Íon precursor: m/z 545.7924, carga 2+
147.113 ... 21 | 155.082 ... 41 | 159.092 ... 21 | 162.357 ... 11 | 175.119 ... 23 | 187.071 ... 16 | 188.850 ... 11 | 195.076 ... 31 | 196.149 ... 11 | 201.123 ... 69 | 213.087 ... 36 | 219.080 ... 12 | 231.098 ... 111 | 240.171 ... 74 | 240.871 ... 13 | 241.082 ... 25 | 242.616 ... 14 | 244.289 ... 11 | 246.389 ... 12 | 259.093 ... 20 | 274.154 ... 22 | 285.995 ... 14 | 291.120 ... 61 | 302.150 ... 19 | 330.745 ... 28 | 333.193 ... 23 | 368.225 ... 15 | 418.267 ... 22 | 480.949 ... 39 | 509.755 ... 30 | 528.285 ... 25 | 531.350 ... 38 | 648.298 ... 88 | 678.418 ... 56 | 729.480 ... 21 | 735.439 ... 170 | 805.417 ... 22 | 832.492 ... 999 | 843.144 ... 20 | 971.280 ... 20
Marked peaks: 832.492 is y_8, 735.439 is y_7, 231.098 is a_2, 678.418 is y_6, 155.082 is int(PG), 531.350 is y_5, 241.082 is b_2-18, 418.267 is y_4, 147.113 is y_1, 259.093 is b_2, 302.150 is int(PGF), 368.225 is y_7^2
Peptide: EEPGFLTGLK
Reliability: 99%
Not ruled out: -
Modifications: none; Formula: C50H79N11O16; Error: -0.3 ppm; Intensity explained: 66%; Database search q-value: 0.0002; From protein: HECT domain E3 ubiquitin protein ligase 4 (Hectd4, E9Q2E4); Protein positions: 1050-1059; Species: Mus musculus; Order taken from the database: T7-L9

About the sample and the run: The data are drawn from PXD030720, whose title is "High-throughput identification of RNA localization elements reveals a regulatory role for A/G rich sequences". The sample under study is from Mus musculus. Digestion: trypsin. MS used: Q Exactive HF. The software merged each recognised isotope cluster into one peak at charge 1.